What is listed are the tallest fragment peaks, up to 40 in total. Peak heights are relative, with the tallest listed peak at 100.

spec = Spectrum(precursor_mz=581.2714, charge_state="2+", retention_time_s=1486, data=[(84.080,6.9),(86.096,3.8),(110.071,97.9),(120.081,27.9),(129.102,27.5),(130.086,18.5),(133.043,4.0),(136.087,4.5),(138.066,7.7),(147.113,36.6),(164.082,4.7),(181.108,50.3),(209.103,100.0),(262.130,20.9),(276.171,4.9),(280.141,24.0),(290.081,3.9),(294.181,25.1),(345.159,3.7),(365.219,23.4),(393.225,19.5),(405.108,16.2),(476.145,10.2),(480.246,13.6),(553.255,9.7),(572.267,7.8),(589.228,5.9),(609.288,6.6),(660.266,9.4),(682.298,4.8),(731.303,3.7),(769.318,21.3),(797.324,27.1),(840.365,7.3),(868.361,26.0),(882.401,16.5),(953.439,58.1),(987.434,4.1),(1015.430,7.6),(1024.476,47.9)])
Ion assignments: b2 (209.103); imm. H (110.071); y8 (953.439); a2 (181.108); y9 (1024.476); y1 (147.113); imm. F (120.081); y1-H2O (129.102); b7 (797.324); b8 (868.361); y2 (294.181); b3 (280.141); y3 (365.219); y6 (769.318); b3-H2O (262.130); b4 (393.225); y1-NH3 (130.086); y7 (882.401); C(cam)ED internal (405.108); y4 (480.246); C(cam)EDA internal (476.145); b5 (553.255); precursor-H2O^2+ (572.267); b9 (1015.430); a8 (840.365); imm. K-NH3 (84.080); y5 (609.288); y2-H2O (276.171); b6 (682.298); a9 (987.434); imm. C(cam) (133.043); C(cam)E internal (290.081); imm. L/I (86.096); AIC(cam) internal (345.159)
Proposed peptide: HAAIC(cam)EDAFK - 99%
Modified residues: carbamidomethylation on C5
Elemental formula: C50H76N14O16S
Theoretical neutral mass: 1160.5284 Da
Bonds covered: 9 of 9
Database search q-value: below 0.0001
Measured neutral mass: 1160.528 Da
Order not fixed by the main ion series: none

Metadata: The sample under study is from Prevotella intermedia ATCC 25611 = DSM 20706. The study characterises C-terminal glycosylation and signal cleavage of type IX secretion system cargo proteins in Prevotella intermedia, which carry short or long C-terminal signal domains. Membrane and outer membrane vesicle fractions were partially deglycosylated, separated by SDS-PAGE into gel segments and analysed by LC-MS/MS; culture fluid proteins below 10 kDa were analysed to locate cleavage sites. Sample conditions: strain: ATCC 25611; medium: brain-heart infusion and tryptic soy broth with hemin, vitamin K and cysteine; time: 24 h growth. The digesting enzyme was trypsin. MS used: Orbitrap Fusion Lumos.